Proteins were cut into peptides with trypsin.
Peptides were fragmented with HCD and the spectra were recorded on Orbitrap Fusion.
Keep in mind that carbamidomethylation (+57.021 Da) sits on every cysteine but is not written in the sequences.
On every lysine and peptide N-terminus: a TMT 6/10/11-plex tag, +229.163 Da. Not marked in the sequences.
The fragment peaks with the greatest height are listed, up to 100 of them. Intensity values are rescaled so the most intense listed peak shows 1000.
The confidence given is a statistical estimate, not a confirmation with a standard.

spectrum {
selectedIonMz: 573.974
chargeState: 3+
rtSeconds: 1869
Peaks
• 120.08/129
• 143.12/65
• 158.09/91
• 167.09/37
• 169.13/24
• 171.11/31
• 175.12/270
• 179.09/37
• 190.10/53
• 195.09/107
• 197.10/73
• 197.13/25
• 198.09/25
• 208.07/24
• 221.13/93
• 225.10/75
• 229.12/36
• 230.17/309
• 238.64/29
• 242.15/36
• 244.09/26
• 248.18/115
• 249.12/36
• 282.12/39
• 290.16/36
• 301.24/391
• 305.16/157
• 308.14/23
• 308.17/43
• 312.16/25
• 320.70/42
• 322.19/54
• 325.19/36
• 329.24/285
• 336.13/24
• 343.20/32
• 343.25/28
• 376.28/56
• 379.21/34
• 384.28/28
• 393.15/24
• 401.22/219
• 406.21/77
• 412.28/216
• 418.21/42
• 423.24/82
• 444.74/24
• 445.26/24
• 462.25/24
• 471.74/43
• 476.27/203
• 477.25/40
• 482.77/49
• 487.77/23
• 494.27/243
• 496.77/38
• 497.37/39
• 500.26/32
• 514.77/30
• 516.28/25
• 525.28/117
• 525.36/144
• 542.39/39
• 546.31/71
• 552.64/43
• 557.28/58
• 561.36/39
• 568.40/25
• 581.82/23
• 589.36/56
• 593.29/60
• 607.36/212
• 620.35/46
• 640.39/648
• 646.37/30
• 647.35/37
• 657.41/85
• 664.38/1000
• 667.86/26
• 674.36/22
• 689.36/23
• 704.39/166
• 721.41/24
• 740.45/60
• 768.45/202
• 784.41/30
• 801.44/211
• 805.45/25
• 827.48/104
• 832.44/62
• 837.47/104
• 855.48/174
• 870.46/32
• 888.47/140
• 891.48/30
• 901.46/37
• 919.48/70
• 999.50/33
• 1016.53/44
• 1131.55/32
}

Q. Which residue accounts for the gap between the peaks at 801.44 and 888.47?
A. gap=87.03; residue=serine (S); residue mass=87.03

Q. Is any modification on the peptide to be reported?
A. The answer is yes: oxidation on M2.

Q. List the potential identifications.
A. VM[+15.9949]LDQSHGLATFR
Est. probability: 0.99
Lower-ranked matches: none close

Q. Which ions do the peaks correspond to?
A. [(664.38, "y6"), (640.39, "b4-CH4SO"), (301.24, "a1"), (230.17, "intact tag"), (329.24, "b1"), (175.12, "y1"), (494.27, "y4"), (401.22, "y7++"), (412.28, "b2-CH4SO"), (607.36, "y5"), (801.44, "y7"), (476.27, "b2"), (768.45, "b5-CH4SO"), (855.48, "b6-CH4SO"), (704.39, "b4"), (305.16, "y2-NH3"), (525.36, "b3-CH4SO"), (888.47, "y8"), (120.08, "immonium F"), (195.09, "int. HG"), (221.13, "int. TF-CO"), (158.09, "y1-NH3"), (423.24, "y3"), (406.21, "y3-NH3"), (225.10, "int. SH"), (197.10, "int. SH-CO"), (919.48, "b6"), (143.12, "int. GL-CO"), (832.44, "b5"), (557.28, "b8++"), (589.36, "b3"), (322.19, "y2"), (1016.53, "y9"), (552.64, "parent-CH4SO+++"), (308.17, "int. HGL"), (477.25, "y4-NH3"), (282.12, "int. SHG"), (561.36, "a3"), (167.09, "int. HG-CO"), (901.46, "b6-H2O"), (647.35, "y6-NH3"), (229.12, "int. LD"), (242.15, "int. GLA"), (249.12, "int. TF"), (379.21, "int. HGLA"), (999.50, "y9-NH3"), (343.20, "int. GLAT"), (1131.55, "y10"), (500.26, "y9-NH3++"), (870.46, "y8-H2O"), (171.11, "int. GL"), (784.41, "y7-NH3"), (646.37, "y6-H2O"), (891.48, "a6"), (244.09, "int. DQ"), (444.74, "y8++")]